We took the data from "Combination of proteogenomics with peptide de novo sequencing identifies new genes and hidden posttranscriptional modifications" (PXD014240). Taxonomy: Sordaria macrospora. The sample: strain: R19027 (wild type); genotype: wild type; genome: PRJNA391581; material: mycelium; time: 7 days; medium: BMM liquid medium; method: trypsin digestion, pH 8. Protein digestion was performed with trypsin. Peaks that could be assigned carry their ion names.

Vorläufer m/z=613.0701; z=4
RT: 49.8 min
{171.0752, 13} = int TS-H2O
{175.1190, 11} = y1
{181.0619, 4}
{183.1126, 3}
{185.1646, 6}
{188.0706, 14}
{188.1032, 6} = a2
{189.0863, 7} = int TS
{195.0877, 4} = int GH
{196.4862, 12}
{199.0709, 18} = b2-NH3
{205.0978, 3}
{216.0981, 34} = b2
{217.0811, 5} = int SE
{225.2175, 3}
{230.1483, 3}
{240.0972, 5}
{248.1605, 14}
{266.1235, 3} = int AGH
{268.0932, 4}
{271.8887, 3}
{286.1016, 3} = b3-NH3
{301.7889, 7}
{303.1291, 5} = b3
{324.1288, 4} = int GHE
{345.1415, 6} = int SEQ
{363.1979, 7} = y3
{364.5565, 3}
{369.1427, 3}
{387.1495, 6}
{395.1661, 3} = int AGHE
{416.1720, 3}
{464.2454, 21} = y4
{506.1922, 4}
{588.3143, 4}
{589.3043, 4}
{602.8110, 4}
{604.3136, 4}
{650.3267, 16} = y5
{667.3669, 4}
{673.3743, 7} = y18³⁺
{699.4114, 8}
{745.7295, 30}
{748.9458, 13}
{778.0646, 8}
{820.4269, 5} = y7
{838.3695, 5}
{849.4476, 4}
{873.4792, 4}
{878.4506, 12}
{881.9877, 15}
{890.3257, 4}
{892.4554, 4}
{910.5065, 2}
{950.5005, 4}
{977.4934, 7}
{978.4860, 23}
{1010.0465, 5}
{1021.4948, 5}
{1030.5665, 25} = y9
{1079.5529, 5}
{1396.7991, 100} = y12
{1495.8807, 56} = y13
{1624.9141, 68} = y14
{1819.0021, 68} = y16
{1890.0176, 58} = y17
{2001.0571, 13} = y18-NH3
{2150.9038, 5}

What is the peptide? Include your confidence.
TNSEQAGHEVPLRPLAVWTSTR (confident)

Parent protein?
6-phosphofructo-2-kinase domain-containing protein (SMACR_03247, A0A8S9A1F6), residues 313 to 334.

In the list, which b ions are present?
b2 and b3.

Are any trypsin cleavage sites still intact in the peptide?
None were missed.